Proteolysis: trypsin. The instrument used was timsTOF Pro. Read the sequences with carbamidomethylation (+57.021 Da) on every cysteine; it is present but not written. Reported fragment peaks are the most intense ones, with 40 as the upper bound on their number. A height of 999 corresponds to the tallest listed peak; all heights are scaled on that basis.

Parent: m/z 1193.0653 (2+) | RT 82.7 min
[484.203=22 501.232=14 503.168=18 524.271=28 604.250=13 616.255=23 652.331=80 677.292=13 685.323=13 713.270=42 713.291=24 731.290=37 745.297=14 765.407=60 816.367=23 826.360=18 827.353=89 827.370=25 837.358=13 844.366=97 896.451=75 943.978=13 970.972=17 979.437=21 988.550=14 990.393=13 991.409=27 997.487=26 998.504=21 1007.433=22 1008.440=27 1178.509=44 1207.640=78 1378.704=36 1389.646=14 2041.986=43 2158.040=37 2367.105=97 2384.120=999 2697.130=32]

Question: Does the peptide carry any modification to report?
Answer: No, none to report.

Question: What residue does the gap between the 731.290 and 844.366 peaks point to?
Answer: The residue mass of leucine or isoleucine (L/I) is 113.084, which matches the gap of 113.076.

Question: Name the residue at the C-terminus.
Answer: That is lysine (K).

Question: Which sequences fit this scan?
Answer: EVDTGNDIYGNPITMIQYDVK 99%

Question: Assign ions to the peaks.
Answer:
484.20,b5-H2O
524.27,y4
616.26,b6
652.33,y5
713.27,b7-H2O
731.29,b7
765.41,y6
826.36,b8-H2O
844.37,b8
896.45,y7
970.97,y17++
979.44,a9
990.39,b9-NH3
1007.43,b9
1008.44,b9 isotope
1178.51,b11
1207.64,y10
1378.70,y12
2041.99,y18

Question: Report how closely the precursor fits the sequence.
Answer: Against the calculated m/z of 1193.0676, the error is -1.9 ppm.

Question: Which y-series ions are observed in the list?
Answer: y4, y5, y6, y7, y10, y12, y17 and y18.

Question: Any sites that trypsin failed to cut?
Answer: Zero missed sites.

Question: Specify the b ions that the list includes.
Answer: b6, b7, b8, b9 and b11.